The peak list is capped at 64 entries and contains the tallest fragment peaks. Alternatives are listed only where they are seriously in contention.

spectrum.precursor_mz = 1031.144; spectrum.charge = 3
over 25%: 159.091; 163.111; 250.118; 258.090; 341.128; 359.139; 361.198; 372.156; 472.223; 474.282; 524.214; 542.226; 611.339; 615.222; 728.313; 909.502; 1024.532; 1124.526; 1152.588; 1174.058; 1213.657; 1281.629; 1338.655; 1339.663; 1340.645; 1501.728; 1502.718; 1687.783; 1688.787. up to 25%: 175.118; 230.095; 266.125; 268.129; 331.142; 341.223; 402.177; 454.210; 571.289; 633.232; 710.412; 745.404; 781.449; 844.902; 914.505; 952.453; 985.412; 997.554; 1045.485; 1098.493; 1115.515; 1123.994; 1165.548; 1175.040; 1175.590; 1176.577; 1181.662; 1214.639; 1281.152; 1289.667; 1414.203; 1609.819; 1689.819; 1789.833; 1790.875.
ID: [Gln->pyro-Glu]-QYPC[Carbamidomethyl]TLVGTWNTWYGEQDQAVHLWR 0.99
Modified residues: cyclisation to pyroglutamate on the N-terminus and carbamidomethylation on C4; Chemical formula: C142H195N37O40S; Calculated monoisotopic mass: 3090.4083 Da; Protein: Protein NipSnap homolog 2 (Nipsnap2, O55126); Position in protein: 100-124; Precursor neutral mass: 3090.410 Da; Stretches of unproven order: Q1-P3, C4-T5, L6-T12
Identified fragments: immonium W at 159.091 | y1 at 175.118 | int(PC[Carbamidomethyl]T-H2O) at 341.128 | int(PC[Carbamidomethyl]T) at 359.139 | y2 at 361.198 | b3 at 372.156 | int(TWN) at 402.177 | int(PC[Carbamidomethyl]TL) at 472.223 | y3 at 474.282 | int(PC[Carbamidomethyl]TLV) at 571.289 | y4 at 611.339 | b5-H2O at 615.222 | b5 at 633.232 | y5 at 710.412 | b6-H2O at 728.313 | y6 at 781.449 | y7 at 909.502 | y8 at 1024.532 | y18-NH3^2+ at 1115.515 | y9 at 1152.588 | y10 at 1281.629 | y11 at 1338.655 | y11 iso1 at 1339.663 | y12 at 1501.728 | y13 at 1687.783 | y13 iso1 at 1688.787

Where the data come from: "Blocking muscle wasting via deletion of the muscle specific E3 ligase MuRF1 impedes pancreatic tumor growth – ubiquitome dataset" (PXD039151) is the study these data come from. Sampled organism(s): Mus musculus. Tibialis anterior muscles pooled per group (3-6 mice), proteins extracted and trypsin digested, diGly (K-ε-GG) peptides enriched with the PTMScan Ubiquitin Remnant Motif kit, LC-MS/MS on Orbitrap Fusion Lumos. Experimental condition: material: tibialis anterior muscle (pooled); extract: diGly (K-ε-GG) ubiquitin remnant peptide enrichment. The enzyme used for digestion was trypsin. Data were collected with HCD fragmentation on Orbitrap Fusion Lumos.